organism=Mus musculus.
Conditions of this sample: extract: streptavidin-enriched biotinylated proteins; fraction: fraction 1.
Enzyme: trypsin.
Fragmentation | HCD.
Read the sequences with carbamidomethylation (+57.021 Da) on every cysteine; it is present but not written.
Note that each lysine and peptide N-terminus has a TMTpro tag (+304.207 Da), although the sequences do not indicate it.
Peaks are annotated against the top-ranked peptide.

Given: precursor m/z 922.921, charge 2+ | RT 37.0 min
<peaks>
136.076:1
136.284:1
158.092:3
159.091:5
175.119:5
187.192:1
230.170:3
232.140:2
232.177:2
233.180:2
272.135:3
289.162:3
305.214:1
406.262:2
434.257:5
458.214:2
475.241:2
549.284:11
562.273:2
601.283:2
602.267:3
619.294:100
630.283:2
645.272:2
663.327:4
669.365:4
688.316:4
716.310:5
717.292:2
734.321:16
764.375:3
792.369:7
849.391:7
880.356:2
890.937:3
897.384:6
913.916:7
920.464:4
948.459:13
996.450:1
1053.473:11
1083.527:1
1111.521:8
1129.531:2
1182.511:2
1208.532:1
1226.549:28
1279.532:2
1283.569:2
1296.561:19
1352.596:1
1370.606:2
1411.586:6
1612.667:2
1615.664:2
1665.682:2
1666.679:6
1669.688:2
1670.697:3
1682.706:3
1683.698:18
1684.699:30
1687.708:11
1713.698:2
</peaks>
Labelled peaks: 175.119 (y1 +R); 232.140 (y2 +G); 289.162 (y3 +G); 475.241 (y4 +W); 562.273 (y5 +S); 619.294 (y6 +G); 734.321 (y7 +N[Deamidated]); 897.384 (y8 +Y); 996.450 (y9 +V); 1053.473 (y10 +G); 1182.511 (y11 +E); 1296.561 (y12 +N); 1411.586 (y13 +D); 434.257 (b1 +E); 549.284 (b2 +D); 663.327 (b3 +N); 792.369 (b4 +E); 849.391 (b5 +G); 948.459 (b6 +V); 1111.521 (b7 +Y); 1226.549 (b8 +N[Deamidated]); 1283.569 (b9 +G); 1370.606 (b10 +S); 158.092 (y1-17); 272.135 (y3-17); 458.214 (y4-17); 601.283 (y6-18); 602.267 (y6-17); 716.310 (y7-18); 717.292 (y7-17); 880.356 (y8-17); 1279.532 (y12-17); 1208.532 (b8-18); 1352.596 (b10-18); 406.262 (a1); 764.375 (a4); 920.464 (a6); 1083.527 (a7); 913.916 (parent-18^2+); 136.076 (imm Y); 159.091 (imm W); 305.214 (intact tag)
Assignment: EDNEGVYN[Deamidated]GSWGGR
Confidence: confident, 99%
Monoisotopic mass: 1843.8298 Da
Cleavages seen: 13 of 13
Measured neutral mass: 1843.827 Da